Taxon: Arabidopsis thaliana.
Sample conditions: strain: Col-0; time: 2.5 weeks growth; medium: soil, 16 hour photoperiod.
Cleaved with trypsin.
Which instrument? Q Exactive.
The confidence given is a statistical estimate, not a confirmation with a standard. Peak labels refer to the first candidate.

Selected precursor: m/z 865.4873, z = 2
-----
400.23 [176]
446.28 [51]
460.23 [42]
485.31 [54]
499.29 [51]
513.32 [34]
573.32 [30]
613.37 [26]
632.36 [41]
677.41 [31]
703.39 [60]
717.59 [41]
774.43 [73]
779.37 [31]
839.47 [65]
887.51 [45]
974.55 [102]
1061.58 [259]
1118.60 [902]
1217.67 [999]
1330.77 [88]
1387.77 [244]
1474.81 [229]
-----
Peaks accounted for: 400.23: b_5; 446.28: y_4; 632.36: y_5; 703.39: y_6; 774.43: y_7; 887.51: y_8; 974.55: y_9; 1061.58: y_10; 1118.60: y_11; 1217.67: y_12; 1330.77: y_13; 1387.77: y_14; 1474.81: y_15
What it could be:
- AAISGIVGSSLAAWITGR: near certain
Modified residues: none; Calculated mass: 1728.9523 Da; Mass error: +4.5 ppm; Matched intensity: 89%; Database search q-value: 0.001; Neutral mass: 1728.960 Da; Cleavage: one end was not made by the enzyme